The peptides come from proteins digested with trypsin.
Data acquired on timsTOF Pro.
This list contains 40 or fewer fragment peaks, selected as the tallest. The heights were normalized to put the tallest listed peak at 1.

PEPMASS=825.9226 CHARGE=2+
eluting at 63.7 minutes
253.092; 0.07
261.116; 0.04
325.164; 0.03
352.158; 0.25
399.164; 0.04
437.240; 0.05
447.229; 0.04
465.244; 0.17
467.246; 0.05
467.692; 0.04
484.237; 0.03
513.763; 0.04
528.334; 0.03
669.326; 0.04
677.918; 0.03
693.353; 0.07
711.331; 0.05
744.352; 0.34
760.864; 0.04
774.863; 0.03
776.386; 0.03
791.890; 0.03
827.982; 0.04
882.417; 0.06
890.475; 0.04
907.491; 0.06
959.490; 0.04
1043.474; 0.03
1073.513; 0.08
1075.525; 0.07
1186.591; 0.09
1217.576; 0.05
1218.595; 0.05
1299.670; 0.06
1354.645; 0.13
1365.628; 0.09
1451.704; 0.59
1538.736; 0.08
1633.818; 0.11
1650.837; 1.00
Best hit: DHVLLDTLPYSSYK
ID confidence: 0.99
Modifications: none
Elemental formula: C76H115N17O24
Matched intensity: 54%
Bond coverage: 7 of 13
Precursor neutral mass: 1649.831 Da
Order not shown by the fragments: D1-H2, T7-L8, P9-Y10, S11-K14
Annotated peaks: 253.092: b2+, 352.158: b3+, 447.229: b4-H2O+, 465.244: b4+, 484.237: y4+, 693.353: b6+, 744.352: y6+, 776.386: b7-H2O+, 907.491: b8+, 1073.513: y9+, 1186.591: y10+, 1299.670: y11+, 1650.837: precursor+